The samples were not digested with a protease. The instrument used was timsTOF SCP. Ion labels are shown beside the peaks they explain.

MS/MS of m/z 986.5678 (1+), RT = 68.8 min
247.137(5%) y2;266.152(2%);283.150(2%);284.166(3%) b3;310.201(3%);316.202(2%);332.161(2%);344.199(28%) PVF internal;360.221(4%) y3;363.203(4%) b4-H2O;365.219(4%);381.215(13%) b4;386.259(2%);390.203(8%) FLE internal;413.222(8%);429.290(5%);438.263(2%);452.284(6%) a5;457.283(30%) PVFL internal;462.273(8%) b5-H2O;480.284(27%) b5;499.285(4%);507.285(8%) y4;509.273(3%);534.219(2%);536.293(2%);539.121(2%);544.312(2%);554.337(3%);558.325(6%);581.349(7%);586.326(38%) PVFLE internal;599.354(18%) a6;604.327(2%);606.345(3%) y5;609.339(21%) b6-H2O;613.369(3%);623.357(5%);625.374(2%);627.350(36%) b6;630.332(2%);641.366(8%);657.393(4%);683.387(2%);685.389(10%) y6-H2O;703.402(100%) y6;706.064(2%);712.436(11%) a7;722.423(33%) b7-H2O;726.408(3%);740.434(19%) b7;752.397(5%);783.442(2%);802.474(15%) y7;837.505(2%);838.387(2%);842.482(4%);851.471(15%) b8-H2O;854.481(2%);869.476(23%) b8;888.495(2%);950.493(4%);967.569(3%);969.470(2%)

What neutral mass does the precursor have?
985.561 Da, from (m/z − 1.00728) × 1.

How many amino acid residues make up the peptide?
9 residues.

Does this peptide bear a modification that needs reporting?
No modification to report.

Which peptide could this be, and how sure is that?
PSVPVFLEV [0.99]

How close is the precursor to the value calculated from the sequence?
Expected m/z 986.5557; deviation +12.3 ppm.

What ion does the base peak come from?
m/z 703.402 is labelled y6, which refers to the last 6 residues (PVFLEV), charge 1+.

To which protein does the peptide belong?
BBSome complex member BBS1 (BBS1, Q8NFJ9), residues 245 to 253.